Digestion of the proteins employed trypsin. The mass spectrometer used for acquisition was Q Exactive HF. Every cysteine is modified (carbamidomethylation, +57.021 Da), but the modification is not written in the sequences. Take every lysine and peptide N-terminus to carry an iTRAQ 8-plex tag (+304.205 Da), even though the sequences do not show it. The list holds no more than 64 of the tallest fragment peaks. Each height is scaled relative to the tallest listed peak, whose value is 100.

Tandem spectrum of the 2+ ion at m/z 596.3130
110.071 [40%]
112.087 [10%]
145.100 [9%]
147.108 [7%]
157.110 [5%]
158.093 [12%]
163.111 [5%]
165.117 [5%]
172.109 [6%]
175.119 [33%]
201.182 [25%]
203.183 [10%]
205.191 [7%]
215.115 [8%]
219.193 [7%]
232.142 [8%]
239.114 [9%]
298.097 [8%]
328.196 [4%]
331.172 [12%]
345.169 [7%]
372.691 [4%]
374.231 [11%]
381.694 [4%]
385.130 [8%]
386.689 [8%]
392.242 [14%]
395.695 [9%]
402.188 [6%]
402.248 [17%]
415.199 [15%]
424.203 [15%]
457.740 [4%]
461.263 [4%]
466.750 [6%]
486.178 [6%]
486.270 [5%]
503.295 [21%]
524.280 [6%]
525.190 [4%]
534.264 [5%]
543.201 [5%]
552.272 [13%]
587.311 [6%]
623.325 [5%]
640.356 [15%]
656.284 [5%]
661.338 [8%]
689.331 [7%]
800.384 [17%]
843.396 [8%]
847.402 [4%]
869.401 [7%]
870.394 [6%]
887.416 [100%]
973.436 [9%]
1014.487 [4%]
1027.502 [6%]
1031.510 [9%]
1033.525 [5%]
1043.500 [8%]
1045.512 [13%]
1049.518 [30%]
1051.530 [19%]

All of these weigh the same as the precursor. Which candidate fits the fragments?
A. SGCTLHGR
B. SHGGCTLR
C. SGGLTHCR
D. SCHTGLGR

Answer: D, SCHTGLGR. The b and y ion matches total 4 for A, 4 for B, 3 for C and 12 for D.

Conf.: confident
Peaks accounted for:
imm(H) 110.071
y1 175.119
y5 503.295
y4 402.248
y7 800.384
b5^2 424.203
b5-H2O^2 415.199
y6 640.356
b1 392.242
b2 552.272
y1-NH3 158.093
imm(R-NH3) 112.087
b4^2 395.695
HT internal 239.114
y2 232.142
CH internal 298.097
y2-NH3 215.115
a3 661.338
b4-H2O^2 386.689
b3 689.331
parent-H2O^2 587.311
a2 524.280
b2-H2O 534.264
y5-NH3 486.270
y1-H2O 157.110
y6-NH3 623.325
b5 847.402
y3-NH3 328.196